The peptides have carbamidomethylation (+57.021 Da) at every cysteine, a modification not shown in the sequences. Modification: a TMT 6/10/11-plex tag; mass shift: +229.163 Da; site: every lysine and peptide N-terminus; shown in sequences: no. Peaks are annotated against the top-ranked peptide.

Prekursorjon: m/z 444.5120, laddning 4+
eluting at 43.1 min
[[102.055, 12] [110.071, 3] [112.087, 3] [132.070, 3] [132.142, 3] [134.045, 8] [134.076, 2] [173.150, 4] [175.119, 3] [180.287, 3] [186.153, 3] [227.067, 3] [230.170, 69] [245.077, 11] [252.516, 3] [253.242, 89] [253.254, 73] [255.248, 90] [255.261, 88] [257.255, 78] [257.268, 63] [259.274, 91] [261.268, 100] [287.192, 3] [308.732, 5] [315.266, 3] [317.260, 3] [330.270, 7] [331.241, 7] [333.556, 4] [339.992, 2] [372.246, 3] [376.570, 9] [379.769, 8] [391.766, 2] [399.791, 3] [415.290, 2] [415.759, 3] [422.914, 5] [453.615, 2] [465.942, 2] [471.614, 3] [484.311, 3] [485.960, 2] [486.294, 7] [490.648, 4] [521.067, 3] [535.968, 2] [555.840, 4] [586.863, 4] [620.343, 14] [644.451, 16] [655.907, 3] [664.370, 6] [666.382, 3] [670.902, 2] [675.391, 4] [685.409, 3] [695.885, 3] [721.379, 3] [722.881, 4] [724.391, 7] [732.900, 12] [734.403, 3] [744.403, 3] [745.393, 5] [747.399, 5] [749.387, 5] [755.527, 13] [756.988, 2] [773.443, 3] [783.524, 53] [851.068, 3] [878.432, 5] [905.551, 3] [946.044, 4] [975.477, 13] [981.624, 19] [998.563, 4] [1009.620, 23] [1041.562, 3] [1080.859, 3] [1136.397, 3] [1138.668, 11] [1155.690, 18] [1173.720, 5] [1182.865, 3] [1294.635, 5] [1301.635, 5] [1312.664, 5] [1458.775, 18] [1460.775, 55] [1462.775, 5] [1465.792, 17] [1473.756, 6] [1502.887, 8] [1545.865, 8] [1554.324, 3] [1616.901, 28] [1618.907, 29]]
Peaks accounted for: 134.045 is y1, 620.343 is y3, 749.387 is y4, 878.432 is y5, 975.477 is y6, 287.192 is b1, 644.451 is b2, 1155.690 is b6, 245.077 is y2-H2O, 783.524 is b3-NH3, 1009.620 is b5-NH3, 1138.668 is b6-NH3, 102.055 is imm E, 112.087 is imm R-NH3, 230.170 is tag ion
Plausible peptides:
* GKRPEEKED - 0.90
PTMs: only the fixed ones | Formula: C68[13C]12H134N17[15N]3O24 | Theoretical neutral mass: 1774.0193 Da | Precursor mass error: -0.3 ppm | Backbone bonds with an ion: 7 of 8 | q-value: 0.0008 | Taxon: Mytilus galloprovincialis | Precursor neutral mass: 1774.019 Da

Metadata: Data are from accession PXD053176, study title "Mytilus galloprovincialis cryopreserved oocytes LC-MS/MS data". This one is from Mytilus galloprovincialis. Experimental condition: material: oocytes; multiplexed conditions: seawater control, DMSO 1.5 M, ethylene glycol 1.5 M, each cryoprotectant with flash freezing or monitored slow freezing; fraction: 4. The digest was prepared with trypsin. Acquisition instrument: LTQ Orbitrap Elite.